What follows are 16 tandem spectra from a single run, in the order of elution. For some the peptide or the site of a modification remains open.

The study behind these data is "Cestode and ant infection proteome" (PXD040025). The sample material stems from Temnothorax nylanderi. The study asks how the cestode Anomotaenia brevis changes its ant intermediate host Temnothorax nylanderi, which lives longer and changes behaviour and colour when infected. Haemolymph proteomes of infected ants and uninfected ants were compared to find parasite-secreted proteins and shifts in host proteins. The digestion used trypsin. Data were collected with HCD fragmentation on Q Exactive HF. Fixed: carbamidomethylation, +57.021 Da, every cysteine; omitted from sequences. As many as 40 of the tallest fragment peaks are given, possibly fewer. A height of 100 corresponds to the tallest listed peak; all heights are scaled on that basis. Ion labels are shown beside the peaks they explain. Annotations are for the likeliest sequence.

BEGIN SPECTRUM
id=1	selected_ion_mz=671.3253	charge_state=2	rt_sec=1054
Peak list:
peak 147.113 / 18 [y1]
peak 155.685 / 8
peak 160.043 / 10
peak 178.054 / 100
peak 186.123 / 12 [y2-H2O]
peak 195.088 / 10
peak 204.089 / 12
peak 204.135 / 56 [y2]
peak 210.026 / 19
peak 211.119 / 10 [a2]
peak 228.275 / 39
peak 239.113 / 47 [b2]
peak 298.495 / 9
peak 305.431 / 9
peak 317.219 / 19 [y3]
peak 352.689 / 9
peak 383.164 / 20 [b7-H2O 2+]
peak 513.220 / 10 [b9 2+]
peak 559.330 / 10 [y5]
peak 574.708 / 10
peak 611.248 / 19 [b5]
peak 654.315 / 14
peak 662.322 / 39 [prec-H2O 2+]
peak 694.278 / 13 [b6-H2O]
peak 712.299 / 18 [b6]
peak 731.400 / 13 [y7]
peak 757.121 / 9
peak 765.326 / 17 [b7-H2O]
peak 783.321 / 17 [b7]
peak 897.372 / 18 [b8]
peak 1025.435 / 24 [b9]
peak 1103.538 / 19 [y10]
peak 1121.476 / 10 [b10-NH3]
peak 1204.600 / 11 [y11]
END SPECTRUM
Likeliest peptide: HTNEETANQIGK
Assignment confidence: 0.99
Other candidates: none
Share of listed intensity explained: 62%; Backbone bonds with an ion: 9 of 11

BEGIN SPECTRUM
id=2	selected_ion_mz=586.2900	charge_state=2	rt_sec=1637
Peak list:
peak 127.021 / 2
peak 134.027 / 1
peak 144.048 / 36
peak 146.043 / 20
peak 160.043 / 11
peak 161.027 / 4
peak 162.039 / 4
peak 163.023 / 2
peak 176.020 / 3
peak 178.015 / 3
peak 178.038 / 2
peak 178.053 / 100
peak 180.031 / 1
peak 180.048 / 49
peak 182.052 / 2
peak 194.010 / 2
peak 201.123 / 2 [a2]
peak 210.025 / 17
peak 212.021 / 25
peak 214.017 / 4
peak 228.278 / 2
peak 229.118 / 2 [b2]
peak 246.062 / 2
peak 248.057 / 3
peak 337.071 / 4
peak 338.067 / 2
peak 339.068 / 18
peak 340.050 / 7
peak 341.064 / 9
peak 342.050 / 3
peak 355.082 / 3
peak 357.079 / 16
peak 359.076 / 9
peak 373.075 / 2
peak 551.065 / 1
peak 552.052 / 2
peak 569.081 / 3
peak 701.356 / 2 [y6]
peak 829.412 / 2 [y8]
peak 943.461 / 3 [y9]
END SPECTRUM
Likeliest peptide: VENGANPDLSR
Assignment confidence: 0.90
Other candidates: none
Share of listed intensity explained: 3%; Backbone bonds with an ion: 3 of 10

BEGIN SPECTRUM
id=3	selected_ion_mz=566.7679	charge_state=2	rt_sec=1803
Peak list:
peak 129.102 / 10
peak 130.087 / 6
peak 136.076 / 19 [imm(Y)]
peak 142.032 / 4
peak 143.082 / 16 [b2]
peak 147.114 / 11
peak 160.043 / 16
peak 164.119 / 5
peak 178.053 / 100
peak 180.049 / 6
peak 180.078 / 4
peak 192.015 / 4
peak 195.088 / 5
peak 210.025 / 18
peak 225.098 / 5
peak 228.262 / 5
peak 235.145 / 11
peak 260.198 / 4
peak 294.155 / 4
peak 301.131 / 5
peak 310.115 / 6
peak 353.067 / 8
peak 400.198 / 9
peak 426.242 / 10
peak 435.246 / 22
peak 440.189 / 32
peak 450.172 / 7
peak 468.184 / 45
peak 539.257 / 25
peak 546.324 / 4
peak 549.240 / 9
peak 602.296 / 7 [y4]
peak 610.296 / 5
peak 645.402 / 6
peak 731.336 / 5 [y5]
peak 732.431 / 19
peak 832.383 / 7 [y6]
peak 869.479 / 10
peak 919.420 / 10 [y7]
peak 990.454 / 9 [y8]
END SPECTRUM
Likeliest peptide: AAASTEYYTR
Assignment confidence: 0.90
Other candidates: none
Share of listed intensity explained: 14%; Backbone bonds with an ion: 5 of 9

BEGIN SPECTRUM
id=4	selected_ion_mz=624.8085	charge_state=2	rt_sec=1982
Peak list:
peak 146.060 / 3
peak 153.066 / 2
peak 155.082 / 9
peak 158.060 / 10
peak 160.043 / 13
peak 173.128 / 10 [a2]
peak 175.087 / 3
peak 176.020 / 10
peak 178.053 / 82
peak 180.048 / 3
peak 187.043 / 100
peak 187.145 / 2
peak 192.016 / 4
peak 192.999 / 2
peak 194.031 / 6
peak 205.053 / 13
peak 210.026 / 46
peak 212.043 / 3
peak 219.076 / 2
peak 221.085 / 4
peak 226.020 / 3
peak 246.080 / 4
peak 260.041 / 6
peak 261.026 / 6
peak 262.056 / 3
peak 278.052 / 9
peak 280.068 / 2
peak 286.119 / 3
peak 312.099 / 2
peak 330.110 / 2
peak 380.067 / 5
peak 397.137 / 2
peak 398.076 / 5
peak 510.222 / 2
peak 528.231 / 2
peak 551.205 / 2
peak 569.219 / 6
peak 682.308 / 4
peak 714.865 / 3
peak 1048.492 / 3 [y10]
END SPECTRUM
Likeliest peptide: SIDATGNDLQSK
Assignment confidence: 0.60
Other candidates: none

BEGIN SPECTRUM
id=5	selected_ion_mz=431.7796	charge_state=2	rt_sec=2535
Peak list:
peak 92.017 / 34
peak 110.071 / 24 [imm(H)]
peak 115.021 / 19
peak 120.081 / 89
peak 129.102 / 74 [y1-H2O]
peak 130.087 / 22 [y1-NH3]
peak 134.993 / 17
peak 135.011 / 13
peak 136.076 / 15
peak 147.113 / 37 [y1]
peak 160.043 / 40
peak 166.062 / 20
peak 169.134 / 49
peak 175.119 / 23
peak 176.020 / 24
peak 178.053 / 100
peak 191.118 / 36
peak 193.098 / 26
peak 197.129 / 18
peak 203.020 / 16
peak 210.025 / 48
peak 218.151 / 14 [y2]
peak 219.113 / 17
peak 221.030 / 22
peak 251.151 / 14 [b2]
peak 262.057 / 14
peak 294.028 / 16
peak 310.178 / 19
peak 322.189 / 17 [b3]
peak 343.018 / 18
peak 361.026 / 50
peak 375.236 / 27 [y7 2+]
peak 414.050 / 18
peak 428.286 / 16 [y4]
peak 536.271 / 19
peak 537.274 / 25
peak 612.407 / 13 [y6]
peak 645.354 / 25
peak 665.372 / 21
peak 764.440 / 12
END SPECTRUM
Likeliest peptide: IHALPIAK
Assignment confidence: 0.99
Other candidates: none
Share of listed intensity explained: 23%; Backbone bonds with an ion: 6 of 7

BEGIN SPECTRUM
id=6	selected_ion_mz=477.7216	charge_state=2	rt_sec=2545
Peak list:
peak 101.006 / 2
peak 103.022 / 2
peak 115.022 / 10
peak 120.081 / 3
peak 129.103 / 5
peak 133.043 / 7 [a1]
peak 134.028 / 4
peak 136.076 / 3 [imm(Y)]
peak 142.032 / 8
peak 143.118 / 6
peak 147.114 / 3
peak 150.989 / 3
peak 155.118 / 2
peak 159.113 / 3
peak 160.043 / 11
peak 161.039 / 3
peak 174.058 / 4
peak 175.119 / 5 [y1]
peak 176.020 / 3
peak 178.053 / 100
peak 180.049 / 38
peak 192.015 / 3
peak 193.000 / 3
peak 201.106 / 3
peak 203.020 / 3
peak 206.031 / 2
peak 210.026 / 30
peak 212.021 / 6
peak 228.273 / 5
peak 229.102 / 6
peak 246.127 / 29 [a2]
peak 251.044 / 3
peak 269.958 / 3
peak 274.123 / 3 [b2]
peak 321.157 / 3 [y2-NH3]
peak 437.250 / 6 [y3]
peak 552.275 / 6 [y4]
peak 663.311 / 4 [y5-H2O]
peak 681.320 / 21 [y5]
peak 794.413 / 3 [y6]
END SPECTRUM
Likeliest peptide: CIEDVYR
Assignment confidence: 0.99
Other candidates: none
Share of listed intensity explained: 24%; Backbone bonds with an ion: 5 of 6

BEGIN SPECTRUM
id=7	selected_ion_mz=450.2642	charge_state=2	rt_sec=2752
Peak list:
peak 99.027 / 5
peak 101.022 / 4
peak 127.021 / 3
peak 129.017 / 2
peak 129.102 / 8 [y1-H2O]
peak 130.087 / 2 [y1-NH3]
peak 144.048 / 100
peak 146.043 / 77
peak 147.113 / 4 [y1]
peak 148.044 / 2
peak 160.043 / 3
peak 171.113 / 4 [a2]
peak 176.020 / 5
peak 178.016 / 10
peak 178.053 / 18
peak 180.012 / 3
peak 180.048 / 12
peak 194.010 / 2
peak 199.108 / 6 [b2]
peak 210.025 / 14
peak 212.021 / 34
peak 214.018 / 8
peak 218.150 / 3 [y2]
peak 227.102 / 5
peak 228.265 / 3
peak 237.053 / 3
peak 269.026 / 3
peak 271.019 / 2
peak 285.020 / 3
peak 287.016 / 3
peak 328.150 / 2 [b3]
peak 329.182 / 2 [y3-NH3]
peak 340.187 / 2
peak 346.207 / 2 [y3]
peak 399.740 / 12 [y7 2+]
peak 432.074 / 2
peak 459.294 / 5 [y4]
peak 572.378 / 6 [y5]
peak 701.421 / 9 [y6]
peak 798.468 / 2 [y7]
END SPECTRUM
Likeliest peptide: TPEILQAK
Assignment confidence: 0.99
Other candidates: none
Share of listed intensity explained: 17%; Backbone bonds with an ion: 7 of 7

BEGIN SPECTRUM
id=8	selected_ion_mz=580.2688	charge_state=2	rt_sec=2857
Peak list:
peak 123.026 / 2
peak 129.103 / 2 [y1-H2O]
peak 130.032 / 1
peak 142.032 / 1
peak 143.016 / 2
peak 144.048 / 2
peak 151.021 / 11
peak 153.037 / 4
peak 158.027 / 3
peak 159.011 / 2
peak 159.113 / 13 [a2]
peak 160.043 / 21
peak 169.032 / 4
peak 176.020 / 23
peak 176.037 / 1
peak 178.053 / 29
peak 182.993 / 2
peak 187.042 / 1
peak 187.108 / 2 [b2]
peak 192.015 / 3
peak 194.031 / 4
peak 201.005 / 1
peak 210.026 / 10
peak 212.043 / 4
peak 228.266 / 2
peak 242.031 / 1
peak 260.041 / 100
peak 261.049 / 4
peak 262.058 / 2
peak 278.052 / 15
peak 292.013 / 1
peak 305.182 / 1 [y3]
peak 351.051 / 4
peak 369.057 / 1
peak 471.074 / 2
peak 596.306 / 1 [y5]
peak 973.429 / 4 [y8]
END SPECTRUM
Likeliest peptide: SVDDFYQGTK
Assignment confidence: 0.90
Other candidates: none
Share of listed intensity explained: 8%; Backbone bonds with an ion: 3 of 9

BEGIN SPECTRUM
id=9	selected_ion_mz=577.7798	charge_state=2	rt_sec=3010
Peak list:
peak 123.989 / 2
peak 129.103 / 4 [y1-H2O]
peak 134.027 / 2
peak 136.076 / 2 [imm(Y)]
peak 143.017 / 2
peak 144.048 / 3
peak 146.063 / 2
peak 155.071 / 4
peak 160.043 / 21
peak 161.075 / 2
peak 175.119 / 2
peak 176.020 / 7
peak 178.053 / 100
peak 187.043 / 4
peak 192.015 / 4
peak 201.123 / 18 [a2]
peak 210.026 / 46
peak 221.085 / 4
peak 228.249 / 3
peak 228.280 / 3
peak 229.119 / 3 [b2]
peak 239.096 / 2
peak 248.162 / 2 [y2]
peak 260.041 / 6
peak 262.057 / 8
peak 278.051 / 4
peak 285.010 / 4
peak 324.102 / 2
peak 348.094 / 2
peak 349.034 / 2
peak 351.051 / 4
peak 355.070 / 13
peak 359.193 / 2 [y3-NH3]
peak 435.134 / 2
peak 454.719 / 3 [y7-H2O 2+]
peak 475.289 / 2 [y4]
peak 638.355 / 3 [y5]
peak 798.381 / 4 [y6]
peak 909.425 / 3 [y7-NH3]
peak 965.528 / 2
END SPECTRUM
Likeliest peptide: DLQCYVQTK
Assignment confidence: 0.90
Other candidates: none
Share of listed intensity explained: 15%; Backbone bonds with an ion: 5 of 8

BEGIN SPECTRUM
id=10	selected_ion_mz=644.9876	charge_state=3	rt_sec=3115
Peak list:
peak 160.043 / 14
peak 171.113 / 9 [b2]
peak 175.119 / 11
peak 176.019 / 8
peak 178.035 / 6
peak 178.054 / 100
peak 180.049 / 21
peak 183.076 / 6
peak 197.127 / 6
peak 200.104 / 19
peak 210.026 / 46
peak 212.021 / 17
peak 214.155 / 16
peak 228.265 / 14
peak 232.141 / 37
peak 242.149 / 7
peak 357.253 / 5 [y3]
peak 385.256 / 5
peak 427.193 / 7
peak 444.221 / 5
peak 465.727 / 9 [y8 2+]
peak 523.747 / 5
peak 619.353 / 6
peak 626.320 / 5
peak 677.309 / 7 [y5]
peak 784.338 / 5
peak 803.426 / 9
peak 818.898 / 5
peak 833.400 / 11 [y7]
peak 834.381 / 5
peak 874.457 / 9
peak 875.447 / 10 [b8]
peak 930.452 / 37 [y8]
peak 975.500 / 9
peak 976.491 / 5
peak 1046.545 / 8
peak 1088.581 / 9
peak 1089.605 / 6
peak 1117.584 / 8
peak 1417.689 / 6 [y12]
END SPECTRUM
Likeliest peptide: VAGCKPVYQPGVCCPIK
Assignment confidence: 0.90
Other candidates: none
Share of listed intensity explained: 18%; Backbone bonds with an ion: 7 of 16

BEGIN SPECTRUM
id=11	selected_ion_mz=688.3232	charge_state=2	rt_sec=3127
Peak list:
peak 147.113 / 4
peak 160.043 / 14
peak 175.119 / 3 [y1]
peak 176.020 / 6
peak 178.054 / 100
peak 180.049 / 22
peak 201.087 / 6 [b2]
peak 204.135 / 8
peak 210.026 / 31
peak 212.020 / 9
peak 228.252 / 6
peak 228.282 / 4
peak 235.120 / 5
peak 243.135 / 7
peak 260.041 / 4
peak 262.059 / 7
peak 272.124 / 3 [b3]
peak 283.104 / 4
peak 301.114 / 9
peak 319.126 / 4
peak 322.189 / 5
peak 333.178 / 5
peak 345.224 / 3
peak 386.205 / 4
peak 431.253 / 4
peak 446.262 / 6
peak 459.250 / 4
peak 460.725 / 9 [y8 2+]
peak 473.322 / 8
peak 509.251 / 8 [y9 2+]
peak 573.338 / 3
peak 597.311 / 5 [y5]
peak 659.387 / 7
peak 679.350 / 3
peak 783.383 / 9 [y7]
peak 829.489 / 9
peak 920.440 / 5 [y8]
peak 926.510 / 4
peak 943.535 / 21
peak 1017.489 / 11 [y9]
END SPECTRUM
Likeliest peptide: AEASPHADAFFGR
Assignment confidence: 0.99
Other candidates: none
Share of listed intensity explained: 15%; Backbone bonds with an ion: 7 of 12

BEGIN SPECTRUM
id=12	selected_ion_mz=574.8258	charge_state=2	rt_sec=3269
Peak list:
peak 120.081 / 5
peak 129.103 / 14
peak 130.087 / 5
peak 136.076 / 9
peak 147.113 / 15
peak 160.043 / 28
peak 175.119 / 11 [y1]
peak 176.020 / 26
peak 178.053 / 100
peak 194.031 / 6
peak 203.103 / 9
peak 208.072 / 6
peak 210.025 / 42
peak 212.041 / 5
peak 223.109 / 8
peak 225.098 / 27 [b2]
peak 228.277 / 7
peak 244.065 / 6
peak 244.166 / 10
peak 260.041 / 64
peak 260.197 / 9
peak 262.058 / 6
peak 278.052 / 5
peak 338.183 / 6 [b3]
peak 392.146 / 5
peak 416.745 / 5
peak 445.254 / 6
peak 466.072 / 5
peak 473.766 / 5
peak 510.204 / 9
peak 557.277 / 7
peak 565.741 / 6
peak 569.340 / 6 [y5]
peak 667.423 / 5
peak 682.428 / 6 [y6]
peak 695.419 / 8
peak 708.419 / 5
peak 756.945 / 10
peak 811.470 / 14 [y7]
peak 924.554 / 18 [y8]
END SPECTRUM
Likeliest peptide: SHLEIISPPR
Assignment confidence: 0.99
Other candidates: none
Share of listed intensity explained: 16%; Backbone bonds with an ion: 5 of 9

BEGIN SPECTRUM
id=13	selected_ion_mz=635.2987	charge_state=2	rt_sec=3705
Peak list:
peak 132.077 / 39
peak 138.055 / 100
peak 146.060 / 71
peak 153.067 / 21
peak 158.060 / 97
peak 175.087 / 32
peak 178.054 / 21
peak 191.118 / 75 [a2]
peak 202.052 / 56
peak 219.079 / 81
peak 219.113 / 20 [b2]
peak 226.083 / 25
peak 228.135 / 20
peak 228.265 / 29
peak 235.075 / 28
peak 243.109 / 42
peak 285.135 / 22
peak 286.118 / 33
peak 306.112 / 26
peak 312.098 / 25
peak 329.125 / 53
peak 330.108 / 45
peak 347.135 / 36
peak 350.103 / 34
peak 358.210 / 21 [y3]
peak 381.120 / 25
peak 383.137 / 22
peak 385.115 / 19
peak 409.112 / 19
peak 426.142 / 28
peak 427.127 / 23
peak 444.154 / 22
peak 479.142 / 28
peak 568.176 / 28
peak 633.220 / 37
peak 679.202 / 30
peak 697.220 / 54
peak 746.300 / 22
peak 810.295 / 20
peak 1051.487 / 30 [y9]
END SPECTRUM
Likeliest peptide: AFGCTEFVNPK
Assignment confidence: 0.60
Other candidates: none

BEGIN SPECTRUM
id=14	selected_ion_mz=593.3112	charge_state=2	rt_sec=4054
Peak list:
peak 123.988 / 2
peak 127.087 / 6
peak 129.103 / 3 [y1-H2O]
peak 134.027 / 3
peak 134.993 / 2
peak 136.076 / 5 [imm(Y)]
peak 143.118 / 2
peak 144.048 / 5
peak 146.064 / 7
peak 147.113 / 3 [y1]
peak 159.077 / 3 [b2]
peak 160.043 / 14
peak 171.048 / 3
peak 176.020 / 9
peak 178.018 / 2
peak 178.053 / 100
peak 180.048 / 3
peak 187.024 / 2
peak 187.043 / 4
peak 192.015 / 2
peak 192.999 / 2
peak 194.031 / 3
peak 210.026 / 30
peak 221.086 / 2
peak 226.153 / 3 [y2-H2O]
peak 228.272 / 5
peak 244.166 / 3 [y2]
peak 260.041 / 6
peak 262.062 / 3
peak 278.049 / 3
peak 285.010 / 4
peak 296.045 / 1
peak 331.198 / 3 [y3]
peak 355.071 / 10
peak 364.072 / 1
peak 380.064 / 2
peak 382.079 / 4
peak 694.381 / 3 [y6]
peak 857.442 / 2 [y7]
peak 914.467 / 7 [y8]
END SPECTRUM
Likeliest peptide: TGLGYSLYSPK
Assignment confidence: 0.90
Other candidates: none
Share of listed intensity explained: 13%; Backbone bonds with an ion: 7 of 10

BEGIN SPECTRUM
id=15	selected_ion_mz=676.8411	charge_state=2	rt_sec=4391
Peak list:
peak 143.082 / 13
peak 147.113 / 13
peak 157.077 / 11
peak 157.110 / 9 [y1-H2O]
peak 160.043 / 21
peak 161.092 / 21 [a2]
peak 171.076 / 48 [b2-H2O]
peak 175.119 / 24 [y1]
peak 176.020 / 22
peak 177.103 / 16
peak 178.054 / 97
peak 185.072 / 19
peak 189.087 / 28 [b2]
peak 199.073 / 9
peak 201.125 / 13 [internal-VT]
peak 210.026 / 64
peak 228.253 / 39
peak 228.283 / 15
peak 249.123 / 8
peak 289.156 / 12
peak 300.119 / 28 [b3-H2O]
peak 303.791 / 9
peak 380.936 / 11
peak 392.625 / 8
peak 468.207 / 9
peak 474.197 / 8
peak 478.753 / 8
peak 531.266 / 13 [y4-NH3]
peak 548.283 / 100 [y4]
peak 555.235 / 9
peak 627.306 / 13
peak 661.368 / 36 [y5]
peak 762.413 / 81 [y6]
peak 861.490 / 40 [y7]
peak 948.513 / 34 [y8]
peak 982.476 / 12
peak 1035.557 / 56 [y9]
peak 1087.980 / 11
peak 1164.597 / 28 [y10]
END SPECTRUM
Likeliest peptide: STESSVTIPFER
Assignment confidence: 0.99
Other candidates: none
Share of listed intensity explained: 55%; Backbone bonds with an ion: 8 of 11

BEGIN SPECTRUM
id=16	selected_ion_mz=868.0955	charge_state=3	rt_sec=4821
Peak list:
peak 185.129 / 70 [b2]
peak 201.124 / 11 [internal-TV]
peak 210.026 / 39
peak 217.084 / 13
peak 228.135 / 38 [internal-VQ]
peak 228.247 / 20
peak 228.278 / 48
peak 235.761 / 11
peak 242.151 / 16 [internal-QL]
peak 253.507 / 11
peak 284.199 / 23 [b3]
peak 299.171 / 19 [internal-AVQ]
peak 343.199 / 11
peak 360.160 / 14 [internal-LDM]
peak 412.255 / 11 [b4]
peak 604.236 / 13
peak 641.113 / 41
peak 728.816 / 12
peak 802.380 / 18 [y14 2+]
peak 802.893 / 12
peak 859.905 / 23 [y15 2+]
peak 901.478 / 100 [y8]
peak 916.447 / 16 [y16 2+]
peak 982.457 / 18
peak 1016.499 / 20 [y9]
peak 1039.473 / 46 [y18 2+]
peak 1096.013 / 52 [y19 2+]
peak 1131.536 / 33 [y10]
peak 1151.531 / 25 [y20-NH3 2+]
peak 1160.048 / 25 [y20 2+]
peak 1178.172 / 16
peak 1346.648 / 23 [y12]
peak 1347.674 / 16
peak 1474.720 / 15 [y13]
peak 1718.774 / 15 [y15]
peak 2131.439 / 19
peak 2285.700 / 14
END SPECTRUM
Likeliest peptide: LAVQLDMIDEQSKDDPETAQTVR
Assignment confidence: 0.99
Other candidates: none
Share of listed intensity explained: 66%; Backbone bonds with an ion: 12 of 22